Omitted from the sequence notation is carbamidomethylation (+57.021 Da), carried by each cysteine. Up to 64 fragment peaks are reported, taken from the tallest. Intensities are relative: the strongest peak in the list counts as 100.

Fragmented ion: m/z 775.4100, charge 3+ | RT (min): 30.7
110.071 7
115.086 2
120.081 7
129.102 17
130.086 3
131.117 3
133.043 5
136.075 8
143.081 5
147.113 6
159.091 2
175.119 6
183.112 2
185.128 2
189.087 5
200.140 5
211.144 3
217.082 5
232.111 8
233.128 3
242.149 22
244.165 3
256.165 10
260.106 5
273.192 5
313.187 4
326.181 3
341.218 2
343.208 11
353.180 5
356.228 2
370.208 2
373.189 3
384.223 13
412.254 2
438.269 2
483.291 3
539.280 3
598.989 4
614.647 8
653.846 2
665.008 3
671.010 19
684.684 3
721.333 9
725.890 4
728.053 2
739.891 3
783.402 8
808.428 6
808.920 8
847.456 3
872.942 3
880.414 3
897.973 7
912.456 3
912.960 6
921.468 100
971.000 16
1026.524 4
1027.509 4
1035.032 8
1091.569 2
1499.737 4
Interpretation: AALQVPEHTAFGTRYPLEPAR
Estimated probability: 99%
Mods: none; Molecular formula: C105H162N30O30; Monoisotopic mass: 2323.2073 Da; Precursor neutral mass: 2323.208 Da; Order taken from the database: E7-H8, T9-A10, F11-E18, P19-A20
Ions assigned: {"175.12": "y1", "343.21": "y3", "653.85": "y11^2", "739.89": "y13^2", "872.94": "y15^2", "921.47": "y16^2", "971.00": "y17^2", "1035.03": "y18^2", "1091.57": "y19^2", "728.05": "y19^3", "143.08": "b2", "256.17": "b3", "384.22": "b4", "483.29": "b5", "326.18": "y3-17", "912.46": "y16-18^2", "912.96": "y16-17^2", "1026.52": "y18-17^2", "115.09": "a2", "356.23": "a4", "185.13": "internal AL", "211.14": "internal PL", "242.15": "internal LQ", "313.19": "internal ALQ", "341.22": "internal LQV", "412.25": "internal ALQV", "438.27": "internal LQVP", "110.07": "immonium H", "120.08": "immonium F", "136.08": "immonium Y"}

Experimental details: The analysed material came from Homo sapiens. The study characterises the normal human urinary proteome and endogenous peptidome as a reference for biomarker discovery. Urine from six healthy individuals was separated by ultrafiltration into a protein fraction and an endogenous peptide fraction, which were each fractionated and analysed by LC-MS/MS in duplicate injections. Conditions of this sample: material: urine; clinical group: healthy; extract: protein fraction (ultrafiltration retentate, digested); fraction: fraction 7-9; method: LC-MS/MS, Q Exactive. For these spectra the fragmentation method was HCD.